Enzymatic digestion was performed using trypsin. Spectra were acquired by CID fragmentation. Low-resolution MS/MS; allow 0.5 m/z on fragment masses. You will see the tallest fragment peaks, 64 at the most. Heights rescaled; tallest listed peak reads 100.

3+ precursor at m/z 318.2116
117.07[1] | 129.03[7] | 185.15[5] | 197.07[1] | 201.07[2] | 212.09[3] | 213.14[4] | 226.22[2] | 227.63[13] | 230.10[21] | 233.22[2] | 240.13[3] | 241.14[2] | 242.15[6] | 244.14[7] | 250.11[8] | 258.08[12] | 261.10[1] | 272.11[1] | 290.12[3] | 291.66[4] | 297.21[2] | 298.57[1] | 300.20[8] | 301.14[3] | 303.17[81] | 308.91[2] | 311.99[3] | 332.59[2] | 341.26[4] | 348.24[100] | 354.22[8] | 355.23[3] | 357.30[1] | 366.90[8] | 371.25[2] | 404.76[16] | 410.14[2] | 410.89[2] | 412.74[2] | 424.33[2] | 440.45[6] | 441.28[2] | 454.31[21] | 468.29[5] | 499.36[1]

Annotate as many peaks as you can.
348.24  y(6)++
454.31  y(4)
230.10  a(2)
404.76  y(7)++
227.63  y(4)++
258.08  b(2)
250.11  b(4)++
244.14  y(2)
291.66  y(5)++
240.13  b(2)-H2O
371.25  b(3)

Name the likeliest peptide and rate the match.
[+57.0215]-SLLKPLPK
Assignment confidence: 0.85